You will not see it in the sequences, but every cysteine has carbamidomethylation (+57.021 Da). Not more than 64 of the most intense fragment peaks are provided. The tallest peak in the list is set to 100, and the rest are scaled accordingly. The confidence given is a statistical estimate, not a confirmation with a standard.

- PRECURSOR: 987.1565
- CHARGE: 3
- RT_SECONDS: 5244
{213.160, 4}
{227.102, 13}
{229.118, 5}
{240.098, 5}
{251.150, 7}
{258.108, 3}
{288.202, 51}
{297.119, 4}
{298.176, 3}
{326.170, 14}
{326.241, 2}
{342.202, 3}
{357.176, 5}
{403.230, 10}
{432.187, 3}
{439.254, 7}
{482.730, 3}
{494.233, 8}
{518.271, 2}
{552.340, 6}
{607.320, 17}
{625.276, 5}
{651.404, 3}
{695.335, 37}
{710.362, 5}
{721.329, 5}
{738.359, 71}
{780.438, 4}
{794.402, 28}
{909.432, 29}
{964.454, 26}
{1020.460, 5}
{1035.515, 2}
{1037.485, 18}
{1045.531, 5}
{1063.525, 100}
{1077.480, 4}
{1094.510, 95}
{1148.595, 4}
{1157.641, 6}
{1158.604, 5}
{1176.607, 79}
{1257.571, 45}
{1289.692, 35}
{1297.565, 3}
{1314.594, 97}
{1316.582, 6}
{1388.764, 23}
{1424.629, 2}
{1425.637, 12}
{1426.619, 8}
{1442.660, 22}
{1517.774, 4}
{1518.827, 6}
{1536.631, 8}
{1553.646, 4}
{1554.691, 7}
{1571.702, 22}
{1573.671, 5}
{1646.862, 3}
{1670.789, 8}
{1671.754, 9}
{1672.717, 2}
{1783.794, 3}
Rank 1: LHDQLMPEVLLVEQGYGQDVYEDLR
Match confidence: 99%
Other possibilities: none close
Mods: none; Explained intensity: 90%; Bond coverage: 19 of 24; Protein's organism: Sordaria macrospora; Measured neutral mass: 2958.448 Da
Fragment annotation:
- 288.20: y2
- 403.23: y3
- 695.34: y5
- 794.40: y6
- 909.43: y7
- 1037.49: y8
- 1094.51: y9
- 1257.57: y10
- 1314.59: y11
- 1442.66: y12
- 1571.70: y13
- 251.15: b2
- 494.23: b4
- 607.32: b5
- 738.36: b6
- 964.45: b8
- 482.73: b8(2+)
- 1063.53: b9
- 1176.61: b10
- 1289.69: b11
- 1388.76: b12
- 1020.46: y8-NH3
- 1077.48: y9-NH3
- 1297.57: y11-NH3
- 1424.63: y12-H2O
- 1425.64: y12-NH3
- 721.33: b6-NH3
- 1158.60: b10-H2O
- 710.36: a6
- 213.16: internal-VL
- 227.10: internal-PE
- 229.12: internal-EV
- 240.10: internal-EQ-H2O
- 258.11: internal-EQ
- 326.17: internal-PEV
- 326.24: internal-VLL
- 342.20: internal-EVL
- 357.18: internal-DQL
- 439.25: internal-PEVL
- 552.34: internal-PEVLL
- 651.40: internal-PEVLLV

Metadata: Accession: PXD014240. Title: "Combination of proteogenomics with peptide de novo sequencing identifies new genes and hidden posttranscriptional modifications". The sample was taken from Sordaria macrospora. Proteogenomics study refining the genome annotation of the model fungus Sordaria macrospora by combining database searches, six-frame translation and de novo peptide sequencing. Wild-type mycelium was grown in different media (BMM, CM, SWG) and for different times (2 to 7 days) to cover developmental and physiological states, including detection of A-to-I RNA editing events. Conditions of this sample: strain: R19027 (wild type); genotype: wild type; genome: PRJNA391581; material: mycelium; time: 7 days; medium: BMM liquid medium; method: trypsin digestion, pH 8. Proteolysis was carried out with trypsin.